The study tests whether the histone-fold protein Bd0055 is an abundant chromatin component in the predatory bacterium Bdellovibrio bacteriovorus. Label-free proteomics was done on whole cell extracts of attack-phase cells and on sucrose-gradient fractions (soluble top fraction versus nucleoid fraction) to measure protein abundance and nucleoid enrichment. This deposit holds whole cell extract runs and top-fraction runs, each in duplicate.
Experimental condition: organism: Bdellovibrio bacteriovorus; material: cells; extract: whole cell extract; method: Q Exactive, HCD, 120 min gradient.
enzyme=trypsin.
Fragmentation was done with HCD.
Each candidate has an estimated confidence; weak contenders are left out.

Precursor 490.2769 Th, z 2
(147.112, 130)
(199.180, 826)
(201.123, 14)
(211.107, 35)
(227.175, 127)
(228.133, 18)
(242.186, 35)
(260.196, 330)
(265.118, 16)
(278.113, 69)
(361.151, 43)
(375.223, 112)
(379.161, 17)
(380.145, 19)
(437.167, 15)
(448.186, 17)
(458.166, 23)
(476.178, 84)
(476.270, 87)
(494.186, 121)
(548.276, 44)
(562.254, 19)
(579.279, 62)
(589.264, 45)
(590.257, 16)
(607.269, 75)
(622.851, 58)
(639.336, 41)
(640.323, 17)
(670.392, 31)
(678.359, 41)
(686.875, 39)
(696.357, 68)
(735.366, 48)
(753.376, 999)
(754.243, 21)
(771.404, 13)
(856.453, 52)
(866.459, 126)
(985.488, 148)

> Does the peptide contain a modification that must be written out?
No, there is none to report.

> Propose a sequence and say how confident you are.
LIGGYTDLK
Probability correct: 99%

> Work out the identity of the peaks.
147.11 = y1, 260.20 = y2, 375.22 = y3, 476.27 = y4, 639.34 = y5, 696.36 = y6, 753.38 = y7, 866.46 = y8, 227.18 = b2, 242.19 = y2-H2O, 735.37 = y7-H2O, 199.18 = a2, 228.13 = internal IGG, 265.12 = internal YT, 278.11 = internal GGY, 379.16 = internal GGYT, 380.15 = internal YTD, 437.17 = internal GYTD

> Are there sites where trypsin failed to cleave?
Zero.